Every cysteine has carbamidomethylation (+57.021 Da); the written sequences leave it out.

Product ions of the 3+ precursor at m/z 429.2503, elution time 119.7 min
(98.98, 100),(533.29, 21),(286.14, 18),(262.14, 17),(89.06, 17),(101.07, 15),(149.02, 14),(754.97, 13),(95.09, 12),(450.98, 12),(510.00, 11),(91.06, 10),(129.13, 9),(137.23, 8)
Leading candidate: DGLIQLISAIDK (confidence 90%)
Elemental formula: C57H100N14O19; Calculated mass: 1284.7289 Da; Precursor mass error: +0.1 ppm; Intensity explained: 26%; Bond coverage: 3 of 11; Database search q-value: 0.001; Order not shown by the fragments: D1-L3, I4-I7, S8-I10, D11-K12
Peak annotations:
| m/z | ion |
|---|---|
| 262.14 | y2 |
| 533.29 | y5 |
| 286.14 | b3 |
| 101.07 | immonium Q |

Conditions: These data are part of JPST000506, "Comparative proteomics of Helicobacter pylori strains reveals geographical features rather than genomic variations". Experimental condition: organism: Helicobacter pylori. The protein sample was treated with trypsin for digestion.